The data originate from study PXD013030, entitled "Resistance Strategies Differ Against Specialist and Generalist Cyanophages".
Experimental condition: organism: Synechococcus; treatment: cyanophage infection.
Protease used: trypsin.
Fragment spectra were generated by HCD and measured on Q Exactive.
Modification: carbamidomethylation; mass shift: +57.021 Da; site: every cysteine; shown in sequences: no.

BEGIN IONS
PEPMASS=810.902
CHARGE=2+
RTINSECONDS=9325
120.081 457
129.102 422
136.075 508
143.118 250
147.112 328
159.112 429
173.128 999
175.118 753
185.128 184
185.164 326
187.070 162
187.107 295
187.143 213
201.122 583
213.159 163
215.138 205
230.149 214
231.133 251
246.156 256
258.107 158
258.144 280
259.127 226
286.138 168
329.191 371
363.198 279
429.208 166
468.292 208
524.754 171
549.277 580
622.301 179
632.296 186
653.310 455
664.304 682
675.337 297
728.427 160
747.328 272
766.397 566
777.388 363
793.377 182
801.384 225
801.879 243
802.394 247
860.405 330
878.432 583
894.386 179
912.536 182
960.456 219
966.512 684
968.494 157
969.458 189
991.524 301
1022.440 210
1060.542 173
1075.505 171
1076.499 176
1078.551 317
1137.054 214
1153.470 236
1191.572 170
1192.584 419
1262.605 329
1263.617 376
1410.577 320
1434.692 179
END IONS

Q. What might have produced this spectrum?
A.
* SVGNANSLTIN[Deamidated]WTSR (confidence 0.99)

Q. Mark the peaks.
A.
  159.112 a2+
  175.118 y1+
  187.107 b2+
  363.198 y3+
  429.208 b5+
  549.277 y4+
  664.304 y5+
  777.388 y6+
  802.394 precursor-NH3++
  878.432 y7+
  991.524 y8+
  1060.542 y9-H2O+
  1078.551 y9+
  1192.584 y10+
  1434.692 y13+

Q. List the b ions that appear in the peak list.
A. b2 and b5.